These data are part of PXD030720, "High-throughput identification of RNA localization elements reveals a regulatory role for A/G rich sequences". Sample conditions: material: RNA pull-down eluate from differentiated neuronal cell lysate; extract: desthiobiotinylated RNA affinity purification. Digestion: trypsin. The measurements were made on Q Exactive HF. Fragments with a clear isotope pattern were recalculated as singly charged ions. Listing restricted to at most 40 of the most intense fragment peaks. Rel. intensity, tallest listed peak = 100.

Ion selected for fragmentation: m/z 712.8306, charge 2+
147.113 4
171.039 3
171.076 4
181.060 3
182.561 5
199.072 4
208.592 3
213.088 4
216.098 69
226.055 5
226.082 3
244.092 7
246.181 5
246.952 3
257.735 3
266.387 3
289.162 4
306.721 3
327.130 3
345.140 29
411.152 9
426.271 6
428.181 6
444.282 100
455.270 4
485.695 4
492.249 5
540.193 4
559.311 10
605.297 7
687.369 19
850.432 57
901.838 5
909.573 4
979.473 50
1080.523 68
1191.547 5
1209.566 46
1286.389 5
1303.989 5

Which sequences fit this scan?
TNETEYQDPTVK
Confidence: 0.99

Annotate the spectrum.
ion	m/z
y1	147.113
y2	246.181
y4	444.282
y5	559.311
y6	687.369
y7	850.432
y8	979.473
y9	1080.523
y10	1209.566
b2	216.098
b3	345.140
y4-H2O	426.271
y10-H2O	1191.547
b2-NH3	199.072
b3-H2O	327.130
b4-H2O	428.181
DP internal	213.088
NE-H2O internal	226.082
NE internal	244.092